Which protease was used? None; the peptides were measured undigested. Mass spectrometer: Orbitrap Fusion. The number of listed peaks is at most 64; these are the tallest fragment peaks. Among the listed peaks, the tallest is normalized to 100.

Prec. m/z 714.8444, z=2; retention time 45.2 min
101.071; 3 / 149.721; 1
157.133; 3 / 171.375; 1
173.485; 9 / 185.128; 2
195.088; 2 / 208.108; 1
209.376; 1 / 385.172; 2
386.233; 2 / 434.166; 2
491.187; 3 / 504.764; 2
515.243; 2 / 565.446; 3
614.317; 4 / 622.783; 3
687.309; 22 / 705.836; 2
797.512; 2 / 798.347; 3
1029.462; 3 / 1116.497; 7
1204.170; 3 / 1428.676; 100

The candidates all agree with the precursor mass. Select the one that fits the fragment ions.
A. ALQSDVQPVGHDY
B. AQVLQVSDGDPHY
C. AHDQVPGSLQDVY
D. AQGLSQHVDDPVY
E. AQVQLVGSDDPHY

ALQSDVQPVGHDY, candidate A. How many b and y ions match? 9 for A, 0 for B, 0 for C, 0 for D and 0 for E.

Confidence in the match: confident, 99%
Ions assigned:
ion	m/z
y3	434.17
y4	491.19
y6	687.31
y9	1029.46
y10	1116.50
y11 2+	622.78
b2	185.13
b5	515.24
b6	614.32
y7-NH3	798.35
a2	157.13
p-H2O 2+	705.84
p	1428.68
Imm-Q	101.07